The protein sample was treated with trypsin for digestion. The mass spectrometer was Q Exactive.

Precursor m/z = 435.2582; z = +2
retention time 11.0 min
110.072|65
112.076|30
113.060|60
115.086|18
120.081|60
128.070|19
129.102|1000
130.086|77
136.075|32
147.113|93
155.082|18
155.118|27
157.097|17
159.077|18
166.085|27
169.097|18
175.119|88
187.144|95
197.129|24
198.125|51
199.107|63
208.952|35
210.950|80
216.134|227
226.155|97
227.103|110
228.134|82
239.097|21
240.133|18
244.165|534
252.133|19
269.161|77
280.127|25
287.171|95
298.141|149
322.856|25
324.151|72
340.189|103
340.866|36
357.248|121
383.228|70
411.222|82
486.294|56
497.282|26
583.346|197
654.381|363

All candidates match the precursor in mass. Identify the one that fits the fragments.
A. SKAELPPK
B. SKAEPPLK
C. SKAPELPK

Choose C, SKAPELPK.

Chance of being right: 0.99
Ion assignments:
m/z 129.102: y1-H2O+
m/z 130.086: y1-NH3+
m/z 147.113: y1+
m/z 169.097: int. AP
m/z 198.125: b2-H2O+
m/z 199.107: b2-NH3+
m/z 216.134: b2+
m/z 226.155: y2-H2O+
m/z 227.103: int. PE
m/z 244.165: y2+
m/z 269.161: b3-H2O+
m/z 280.127: int. APE-H2O
m/z 287.171: b3+
m/z 298.141: int. APE
m/z 340.189: int. PEL
m/z 357.248: y3+
m/z 383.228: y7-NH3++
m/z 411.222: int. APEL
m/z 486.294: y4+
m/z 583.346: y5+
m/z 654.381: y6+